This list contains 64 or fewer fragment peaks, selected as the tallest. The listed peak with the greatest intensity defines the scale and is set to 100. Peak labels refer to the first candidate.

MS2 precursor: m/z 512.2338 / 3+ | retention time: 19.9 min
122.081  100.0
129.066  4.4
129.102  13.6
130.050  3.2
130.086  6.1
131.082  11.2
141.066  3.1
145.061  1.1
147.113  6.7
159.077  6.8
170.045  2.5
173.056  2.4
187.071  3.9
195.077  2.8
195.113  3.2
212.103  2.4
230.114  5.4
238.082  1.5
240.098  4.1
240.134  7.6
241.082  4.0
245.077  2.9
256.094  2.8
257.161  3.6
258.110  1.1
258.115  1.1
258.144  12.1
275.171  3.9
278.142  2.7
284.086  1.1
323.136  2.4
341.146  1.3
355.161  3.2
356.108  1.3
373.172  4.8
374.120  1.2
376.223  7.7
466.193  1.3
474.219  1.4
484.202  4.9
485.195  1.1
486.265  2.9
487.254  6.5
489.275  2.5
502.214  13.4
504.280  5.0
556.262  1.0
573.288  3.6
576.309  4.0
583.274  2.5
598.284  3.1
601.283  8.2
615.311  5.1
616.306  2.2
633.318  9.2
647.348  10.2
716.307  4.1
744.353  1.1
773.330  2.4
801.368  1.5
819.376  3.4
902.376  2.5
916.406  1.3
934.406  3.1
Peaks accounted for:
129.102  y1-H2O
502.214  b4
258.144  b2
633.318  y5
601.283  b5
376.223  y3
240.134  b2-H2O
147.113  y1
487.254  y4-NH3
130.086  y1-NH3
615.311  y5-H2O
504.280  y4
484.202  b4-H2O
373.172  b3
716.307  b6
275.171  y2
573.288  a5
257.161  y2-H2O
819.376  y7
355.161  b3-H2O
934.406  y8
486.265  y4-H2O
902.376  b8
583.274  b5-H2O
773.330  b7
801.368  y7-H2O
474.219  a4
356.108  int. EDE-H2O
916.406  y8-H2O
374.120  int. EDE
744.353  y6-H2O
485.195  b4-NH3
Peptide matches: {"KEDEVDGEEQTQK": "almost certain"}
Chemical formula: C61H99N17O29 | Precursor error: +0.1 ppm | Explained intensity: 43% | Backbone bonds with an ion: 11 of 12 | From protein: Craniofacial development protein 1 (CFDP1, Q9UEE9) | Residues: 35-47 | Organism: Homo sapiens | Residues the ladder does not order: K1-E2

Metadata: The sample analysed here came from Homo sapiens. Experimental condition: method: trypsin digestion; ptm analysed: acetylation. Which fragmentation method? HCD.